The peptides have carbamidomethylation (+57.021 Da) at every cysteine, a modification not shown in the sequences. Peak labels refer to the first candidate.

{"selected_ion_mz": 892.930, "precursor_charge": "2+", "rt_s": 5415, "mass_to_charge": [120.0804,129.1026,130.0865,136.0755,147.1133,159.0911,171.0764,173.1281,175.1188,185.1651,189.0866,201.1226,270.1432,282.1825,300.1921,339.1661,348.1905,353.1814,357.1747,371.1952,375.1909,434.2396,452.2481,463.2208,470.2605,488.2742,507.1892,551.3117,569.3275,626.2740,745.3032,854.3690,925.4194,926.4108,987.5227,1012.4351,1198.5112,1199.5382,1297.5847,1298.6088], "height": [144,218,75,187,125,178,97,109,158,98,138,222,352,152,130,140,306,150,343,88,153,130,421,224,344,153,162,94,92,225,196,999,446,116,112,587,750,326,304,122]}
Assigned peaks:
| m/z | ion |
|---|---|
| 147.1133 | y(1) |
| 348.1905 | y(4) |
| 463.2208 | y(5) |
| 626.2740 | y(6) |
| 854.3690 | y(8) |
| 925.4194 | y(9) |
| 1012.4351 | y(10) |
| 1198.5112 | y(11) |
| 1297.5847 | y(12) |
| 189.0866 | b(2) |
| 375.1909 | b(4) |
| 488.2742 | b(5) |
| 129.1026 | y(1)-H2O |
| 130.0865 | y(1)-NH3 |
| 171.0764 | b(2)-H2O |
| 270.1432 | b(3)-H2O |
| 357.1747 | b(4)-H2O |
| 470.2605 | b(5)-H2O |
| 569.3275 | b(6)-H2O |
| 173.1281 | int TV-CO |
| 201.1226 | int TV |
| 282.1825 | int VSL-H2O |
| 300.1921 | int VSL |
| 507.1892 | int PMYD |
| 136.0755 | Y immonium |
| 159.0911 | W immonium |
Plausible peptides:
1. STVSLVWSAPMYDGGSK, 99%
Calculated monoisotopic mass: 1783.8451 Da
Matched intensity: 75%
Cleavages seen: 11 of 16
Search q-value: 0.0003
Organism: Rattus norvegicus
Observed mass: 1783.845 Da
Stretches of unproven order: S1-T2, V3-S4, P10-M11, G14-S16

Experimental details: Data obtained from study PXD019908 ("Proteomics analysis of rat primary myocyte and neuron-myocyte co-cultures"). The sample derives from Rattus norvegicus. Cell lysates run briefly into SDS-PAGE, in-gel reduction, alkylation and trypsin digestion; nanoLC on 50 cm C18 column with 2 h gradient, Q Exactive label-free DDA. Sample conditions: material: neonatal cardiomyocyte and sympathetic neuron co-culture cells; treatment: co-culture with sympathetic stellate neurons. Proteolysis: trypsin. Mass spectrometer: Q Exactive.